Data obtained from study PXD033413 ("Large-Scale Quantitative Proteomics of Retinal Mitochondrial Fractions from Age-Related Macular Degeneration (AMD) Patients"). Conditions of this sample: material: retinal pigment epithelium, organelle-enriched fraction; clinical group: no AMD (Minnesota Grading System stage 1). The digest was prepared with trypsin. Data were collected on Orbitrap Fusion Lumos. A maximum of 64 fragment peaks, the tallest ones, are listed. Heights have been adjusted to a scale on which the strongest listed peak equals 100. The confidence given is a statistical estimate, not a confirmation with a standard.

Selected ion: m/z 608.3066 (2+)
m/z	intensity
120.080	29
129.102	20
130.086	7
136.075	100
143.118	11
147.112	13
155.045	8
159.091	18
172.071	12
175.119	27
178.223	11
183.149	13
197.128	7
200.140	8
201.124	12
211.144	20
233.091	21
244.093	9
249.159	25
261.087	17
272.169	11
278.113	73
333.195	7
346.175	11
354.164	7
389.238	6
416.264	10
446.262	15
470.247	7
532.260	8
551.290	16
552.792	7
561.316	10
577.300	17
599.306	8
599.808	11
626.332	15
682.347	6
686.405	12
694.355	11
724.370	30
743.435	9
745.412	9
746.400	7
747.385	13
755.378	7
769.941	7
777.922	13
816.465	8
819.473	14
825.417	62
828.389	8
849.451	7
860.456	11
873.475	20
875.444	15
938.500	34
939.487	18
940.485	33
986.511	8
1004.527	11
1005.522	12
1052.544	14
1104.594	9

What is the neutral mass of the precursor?
1214.599 Da, calculated as (m/z − 1.00728) × 2.

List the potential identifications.
YNITFMGLEK, confident, 99%

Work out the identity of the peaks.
{"120.08": "imm F", "129.10": "y1-H2O", "130.09": "y1-NH3", "136.08": "imm Y", "147.11": "y1", "261.09": "b2-NH3", "278.11": "b2", "389.24": "y3", "446.26": "y4", "577.30": "y5", "599.31": "p-H2O++", "599.81": "p-H2O++ M+1", "724.37": "y6", "825.42": "y7", "938.50": "y8", "1052.54": "y9"}

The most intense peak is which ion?
m/z 136.075: imm Y, the immonium ion of tyrosine.

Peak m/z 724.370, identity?
m/z 724.370 = y6; the last 6 residues (FMGLEK), charge 1+.

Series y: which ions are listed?
y1, y3, y4, y5, y6, y7, y8 and y9.

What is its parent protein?
Histone deacetylase 11 (HDAC11, Q96DB2), residues 24 to 33.